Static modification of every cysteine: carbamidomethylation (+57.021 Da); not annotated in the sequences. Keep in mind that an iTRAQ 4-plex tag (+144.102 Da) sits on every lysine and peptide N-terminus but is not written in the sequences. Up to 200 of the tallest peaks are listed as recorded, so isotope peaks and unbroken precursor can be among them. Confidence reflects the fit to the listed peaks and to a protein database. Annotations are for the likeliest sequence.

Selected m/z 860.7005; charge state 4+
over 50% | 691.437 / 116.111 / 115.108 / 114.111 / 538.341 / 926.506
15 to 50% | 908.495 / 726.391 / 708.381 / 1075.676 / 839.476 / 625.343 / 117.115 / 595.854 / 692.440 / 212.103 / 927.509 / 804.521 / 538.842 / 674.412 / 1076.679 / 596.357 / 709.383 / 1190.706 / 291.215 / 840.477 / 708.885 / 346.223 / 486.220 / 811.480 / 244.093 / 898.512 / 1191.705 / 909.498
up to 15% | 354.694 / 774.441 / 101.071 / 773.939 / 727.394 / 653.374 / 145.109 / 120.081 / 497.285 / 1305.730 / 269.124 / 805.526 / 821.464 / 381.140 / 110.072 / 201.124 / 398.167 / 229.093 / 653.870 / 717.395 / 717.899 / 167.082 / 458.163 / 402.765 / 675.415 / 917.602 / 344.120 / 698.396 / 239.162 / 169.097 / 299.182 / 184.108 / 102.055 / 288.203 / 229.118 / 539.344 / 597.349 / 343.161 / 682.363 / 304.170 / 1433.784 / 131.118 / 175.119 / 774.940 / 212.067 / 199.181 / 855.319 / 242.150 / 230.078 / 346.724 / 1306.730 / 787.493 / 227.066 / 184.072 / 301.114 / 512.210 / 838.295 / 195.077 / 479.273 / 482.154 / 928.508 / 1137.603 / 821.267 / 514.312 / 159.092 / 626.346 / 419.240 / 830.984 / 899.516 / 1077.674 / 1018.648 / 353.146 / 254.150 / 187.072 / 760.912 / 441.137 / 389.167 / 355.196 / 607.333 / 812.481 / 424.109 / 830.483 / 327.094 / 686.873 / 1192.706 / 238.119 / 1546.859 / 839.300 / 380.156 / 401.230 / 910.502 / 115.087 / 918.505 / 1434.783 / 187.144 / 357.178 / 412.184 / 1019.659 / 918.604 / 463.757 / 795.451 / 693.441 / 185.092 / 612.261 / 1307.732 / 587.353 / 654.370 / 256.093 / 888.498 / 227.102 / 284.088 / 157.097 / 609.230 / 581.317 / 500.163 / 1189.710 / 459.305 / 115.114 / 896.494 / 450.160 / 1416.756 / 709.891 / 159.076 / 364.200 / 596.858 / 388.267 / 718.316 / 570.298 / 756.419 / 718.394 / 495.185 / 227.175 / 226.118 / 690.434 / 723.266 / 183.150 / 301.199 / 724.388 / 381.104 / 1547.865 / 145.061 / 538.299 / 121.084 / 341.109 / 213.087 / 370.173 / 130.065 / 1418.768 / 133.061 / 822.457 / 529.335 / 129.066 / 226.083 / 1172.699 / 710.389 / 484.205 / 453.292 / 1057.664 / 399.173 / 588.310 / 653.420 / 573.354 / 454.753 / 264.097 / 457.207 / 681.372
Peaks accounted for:
y1 +K: 291.22
y4 +PFR: 691.44
y4++: 346.22
y5 +I: 804.52
y5++: 402.77
y6 +I: 917.60
y6++: 459.31
y7 +T: 1018.65
y8 +G: 1075.68
y8++: 538.34
y9 +N[Deamidated]: 1190.71
y9++: 595.85
y10 +D: 1305.73
y10++: 653.37
y11 +Q: 1433.78
y11++: 717.40
y12 +I: 1546.86
y12++: 773.94
y13++ +I: 830.48
b2 +PG: 299.18
b4 +PT: 497.29
b5 +Q: 625.34
b6 +T: 726.39
b7 +L: 839.48
b8 +S: 926.51
b10 +PN: 1137.60
y4-NH3: 674.41
y5-NH3: 787.49
y8-H2O: 1057.66
y8-H2O++: 529.34
y9-H2O: 1172.70
y11-NH3: 1416.76
b4-H2O: 479.27
b5-H2O: 607.33
b6-H2O: 708.38
b7-H2O: 821.46
b8-H2O: 908.50
a5: 597.35
a6: 698.40
a7: 811.48
a8: 898.51
int(SP-CO): 157.10
int(GT): 159.08
int(SP-H2O): 167.08
int(PN-CO): 184.11
int(SP): 185.09
int(GE): 187.07
int(II-CO): 199.18
int(LS): 201.12
int(PN): 212.10
int(EN-H2O): 226.08
int(II): 227.18
int(NN): 229.09
int(DI): 229.12
int(ND): 230.08
int(IQ): 242.15
int(EN): 244.09
int(PNG): 269.12
int(NGE): 301.11
int(NDI): 343.16
int(NND): 344.12
int(IQD): 357.18
int(PNGE): 398.17
int(PFR): 401.23
int(NNDI): 457.21
int(NNND): 458.16
int(PNGEN): 512.21
int(IPFR): 514.31
Imm-Q: 101.07
Imm-E: 102.06
Imm-F: 120.08
intact tag: 145.11
reporter ion: 114.11
reporter ion: 115.11
reporter ion: 115.11
reporter ion: 116.11
reporter ion: 117.12
Imm-F 13C: 121.08
y4++ 13C: 346.72
int(PNGE) 13C: 399.17
y8++ 13C: 538.84
y8++ 13C2: 539.34
y9++ 13C: 596.36
y9++ 13C2: 596.86
b5 13C: 626.35
y10++ 13C: 653.87
y10++ 13C2: 654.37
y4-NH3 13C: 675.42
y4 13C: 692.44
y4 13C2: 693.44
b6-H2O 13C: 709.38
b6-H2O 13C2: 710.39
y11++ 13C: 717.90
b6 13C: 727.39
y12++ 13C: 774.44
y12++ 13C2: 774.94
y5 13C: 805.53
a7 13C: 812.48
y13++ 13C: 830.98
b7 13C: 840.48
a8 13C: 899.52
b8-H2O 13C: 909.50
b8-H2O 13C2: 910.50
y6 13C: 918.60
b8 13C: 927.51
b8 13C2: 928.51
y7 13C: 1019.66
y8 13C: 1076.68
y8 13C2: 1077.67
y9 13C: 1191.71
y9 13C2: 1192.71
y10 13C: 1306.73
y10 13C2: 1307.73
y11 13C: 1434.78
y12 13C: 1547.87
Likeliest peptide: PGPTQTLSPNGENNNDIIQDN[Deamidated]GTIIPFRK
P(correct): 0.98
Mods: deamidation on N21; Elemental formula: C143[13C]6H239N41[15N]2O50; Mass error: +3.1 ppm; Cleavages seen: 18 of 28; Protein match: Microtubule-associated protein RP/EB family member 2 (Mapre2, Q8R001); Taxon: Mus musculus

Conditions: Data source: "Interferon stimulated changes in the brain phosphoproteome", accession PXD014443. Origin (species): Mus musculus. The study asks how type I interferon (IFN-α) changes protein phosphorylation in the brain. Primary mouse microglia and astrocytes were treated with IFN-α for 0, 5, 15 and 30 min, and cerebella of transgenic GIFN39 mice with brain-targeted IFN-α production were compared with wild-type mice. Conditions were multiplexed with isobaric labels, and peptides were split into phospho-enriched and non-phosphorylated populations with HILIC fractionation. Conditions of this sample: material: primary astrocytes; extract: singly phosphorylated peptides; fraction: 2. The digesting enzyme was trypsin. Instrument | Q Exactive.